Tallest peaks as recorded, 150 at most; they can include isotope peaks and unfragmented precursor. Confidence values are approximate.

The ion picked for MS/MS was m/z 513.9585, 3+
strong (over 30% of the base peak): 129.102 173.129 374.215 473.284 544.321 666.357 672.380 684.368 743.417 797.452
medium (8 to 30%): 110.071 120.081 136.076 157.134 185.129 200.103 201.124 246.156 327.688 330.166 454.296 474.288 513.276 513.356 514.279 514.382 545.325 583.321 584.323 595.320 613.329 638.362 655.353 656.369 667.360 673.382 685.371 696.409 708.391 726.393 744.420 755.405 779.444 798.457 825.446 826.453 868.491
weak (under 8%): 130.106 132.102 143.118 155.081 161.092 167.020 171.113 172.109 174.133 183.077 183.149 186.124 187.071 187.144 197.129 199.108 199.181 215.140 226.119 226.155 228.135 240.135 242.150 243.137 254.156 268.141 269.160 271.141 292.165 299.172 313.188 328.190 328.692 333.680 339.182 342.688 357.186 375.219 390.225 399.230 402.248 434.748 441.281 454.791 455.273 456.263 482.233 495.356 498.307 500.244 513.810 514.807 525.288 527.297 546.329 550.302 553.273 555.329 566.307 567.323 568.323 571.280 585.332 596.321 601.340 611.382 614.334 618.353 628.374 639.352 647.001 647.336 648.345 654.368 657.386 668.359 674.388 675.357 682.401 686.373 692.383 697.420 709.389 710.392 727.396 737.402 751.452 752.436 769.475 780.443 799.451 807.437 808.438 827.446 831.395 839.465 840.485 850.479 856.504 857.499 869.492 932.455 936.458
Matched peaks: {"143.118": "int(AV-CO)", "157.134": "int(AL-CO)", "171.113": "int(AV)", "172.109": "int(AQ-CO)", "185.129": "int(AL)", "186.124": "int(GK)", "187.071": "b2", "200.103": "int(AQ)", "228.135": "int(VQ)", "242.150": "int(GAL)", "246.156": "y2", "271.141": "int(AQA)", "299.172": "int(QAV)", "313.188": "int(LAQ)", "333.680": "b8-H2O 2+", "342.688": "b8 2+", "357.186": "y3-NH3", "374.215": "y3", "375.219": "y3 isotope", "390.225": "b9-H2O 2+", "399.230": "b9 2+", "434.748": "b10 2+", "455.273": "y4-H2O", "473.284": "y4", "474.288": "y4 isotope", "482.233": "b6-H2O", "500.244": "b6", "525.288": "b12-H2O 2+", "527.297": "y5-NH3", "544.321": "y5", "545.325": "y5 isotope", "546.329": "y5 2nd isotope", "585.332": "a7", "595.320": "b7-H2O", "596.321": "b7-H2O isotope", "613.329": "b7", "614.334": "b7 isotope", "639.352": "b14-NH3 2+", "655.353": "y6-NH3", "656.369": "a8", "666.357": "b8-H2O", "667.360": "b8-H2O isotope", "668.359": "b8-H2O 2nd isotope", "672.380": "y6", "673.382": "y6 isotope", "674.388": "y6 2nd isotope", "684.368": "b8", "685.371": "b8 isotope", "686.373": "b8 2nd isotope", "726.393": "y7-NH3", "727.396": "y7-NH3 isotope", "743.417": "y7", "744.420": "y7 isotope", "779.444": "b9-H2O", "780.443": "b9-H2O isotope", "797.452": "b9", "798.457": "b9 isotope", "850.479": "b10-H2O", "856.504": "y8", "868.491": "b10", "869.492": "b10 isotope"}
Top candidate: EGGKGALALAQAVQRA (confidence 0.99)
Modifications: none
Formula: C65H114N22O21
Theoretical neutral mass: 1538.8529 Da
Precursor error: +0.5 ppm
Intensity explained: 60%
Bonds covered: 10 of 15
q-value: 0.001
From protein: C-1-tetrahydrofolate synthase, cytoplasmic (MTHFD1, P11586)
Protein positions: 790-805
Species: Homo sapiens
Observed mass: 1538.854 Da

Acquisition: Organisms in this study: Escherichia coli and Homo sapiens. No protease was used to prepare these peptides. MS2 spectra: HCD, acquired on Orbitrap Exploris 480.